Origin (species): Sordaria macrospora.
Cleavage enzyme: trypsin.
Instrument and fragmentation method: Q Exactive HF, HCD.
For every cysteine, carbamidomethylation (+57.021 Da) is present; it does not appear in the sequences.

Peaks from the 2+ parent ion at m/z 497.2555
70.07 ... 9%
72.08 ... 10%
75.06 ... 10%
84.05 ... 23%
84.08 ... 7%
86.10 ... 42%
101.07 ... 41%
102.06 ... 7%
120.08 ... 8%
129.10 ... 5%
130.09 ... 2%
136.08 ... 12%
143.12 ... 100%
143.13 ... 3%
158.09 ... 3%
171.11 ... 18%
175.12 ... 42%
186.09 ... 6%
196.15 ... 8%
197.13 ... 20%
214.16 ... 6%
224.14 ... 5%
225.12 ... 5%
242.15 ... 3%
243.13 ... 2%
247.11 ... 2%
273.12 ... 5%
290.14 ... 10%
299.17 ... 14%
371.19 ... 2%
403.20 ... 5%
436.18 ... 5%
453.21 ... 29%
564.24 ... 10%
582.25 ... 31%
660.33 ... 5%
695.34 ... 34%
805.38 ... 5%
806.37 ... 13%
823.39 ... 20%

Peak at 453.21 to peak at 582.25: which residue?
The gap is 129.04, which matches glutamate (E), residue mass 129.04.

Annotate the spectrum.
175.12 = y1 | 290.14 = y2 | 453.21 = y3 | 582.25 = y4 | 695.34 = y5 | 823.39 = y6 | 171.11 = b2 | 299.17 = b3 | 158.09 = y1-NH3 | 273.12 = y2-NH3 | 436.18 = y3-NH3 | 564.24 = y4-H2O | 806.37 = y6-NH3 | 403.20 = y6-H2O²⁺ | 143.12 = a2 | 214.16 = internal-IQ-CO | 225.12 = internal-LE-H2O | 242.15 = internal-IQ | 243.13 = internal-LE | 371.19 = internal-QLE | 84.05 = imm. E-H2O | 86.10 = imm. L/I | 101.07 = imm. Q | 102.06 = imm. E | 136.08 = imm. Y

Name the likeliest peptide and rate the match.
- GIQLEYDR	0.99

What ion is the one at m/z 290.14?
The ion y2 accounts for m/z 290.14: the last 2 residues (DR), charge 1+.